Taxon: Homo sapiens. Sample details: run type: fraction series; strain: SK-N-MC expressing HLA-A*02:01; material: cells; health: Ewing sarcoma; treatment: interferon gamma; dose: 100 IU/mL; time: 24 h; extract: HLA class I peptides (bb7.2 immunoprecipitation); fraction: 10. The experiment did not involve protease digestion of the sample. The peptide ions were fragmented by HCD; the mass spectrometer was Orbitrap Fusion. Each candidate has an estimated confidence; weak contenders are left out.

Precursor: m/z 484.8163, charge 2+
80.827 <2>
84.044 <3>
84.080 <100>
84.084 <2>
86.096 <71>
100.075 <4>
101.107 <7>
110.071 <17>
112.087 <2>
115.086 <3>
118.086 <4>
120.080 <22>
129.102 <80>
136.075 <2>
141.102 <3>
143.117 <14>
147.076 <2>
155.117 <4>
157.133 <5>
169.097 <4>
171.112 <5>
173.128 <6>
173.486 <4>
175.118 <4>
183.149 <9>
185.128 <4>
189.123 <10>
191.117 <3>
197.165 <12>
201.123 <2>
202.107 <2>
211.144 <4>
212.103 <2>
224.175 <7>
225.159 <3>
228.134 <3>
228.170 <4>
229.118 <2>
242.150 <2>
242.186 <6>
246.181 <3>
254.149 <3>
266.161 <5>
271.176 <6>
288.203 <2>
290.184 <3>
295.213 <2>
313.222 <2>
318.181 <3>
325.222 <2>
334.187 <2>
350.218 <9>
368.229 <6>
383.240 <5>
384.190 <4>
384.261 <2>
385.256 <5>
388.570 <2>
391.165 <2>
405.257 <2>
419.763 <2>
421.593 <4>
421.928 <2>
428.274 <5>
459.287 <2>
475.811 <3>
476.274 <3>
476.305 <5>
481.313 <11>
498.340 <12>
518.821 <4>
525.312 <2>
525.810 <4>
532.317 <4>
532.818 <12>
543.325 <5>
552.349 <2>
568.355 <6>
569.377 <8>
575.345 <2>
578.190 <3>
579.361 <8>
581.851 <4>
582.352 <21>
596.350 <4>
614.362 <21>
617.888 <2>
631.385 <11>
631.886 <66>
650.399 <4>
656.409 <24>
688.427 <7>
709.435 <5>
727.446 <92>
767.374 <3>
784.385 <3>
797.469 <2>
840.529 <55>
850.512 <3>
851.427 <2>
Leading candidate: KLASAPLRL
Confidence: 0.99
Modified residues: none; Chemical formula: C44H81N13O11; Error: +0.2 ppm; Explained intensity: 45%; Cleavages seen: 6 of 8; Taxon: Homo sapiens; Precursor neutral mass: 967.618 Da
Peak labels:
288.20  y2
498.34  y4
569.38  y5
656.41  y6
727.45  y7
840.53  y8
242.19  b2
313.22  b3
271.18  y2-NH3
384.26  y3-NH3
481.31  y4-NH3
552.35  y5-NH3
709.44  y7-H2O
224.18  b2-H2O
225.16  b2-NH3
295.21  b3-H2O
101.11  a1
475.81  p-H2O²⁺
476.31  p-NH3²⁺
84.08  Imm-K-NH3
86.10  Imm-L/I
112.09  Imm-R-NH3
Probable co-eluting peptide: GLFAPVHKV, 2+, precursor 484.29. Ions: y1 118.09, b2 171.11, y2 246.18, b3 318.18, y3 383.24, y5 579.36, y6 650.40, y7 797.47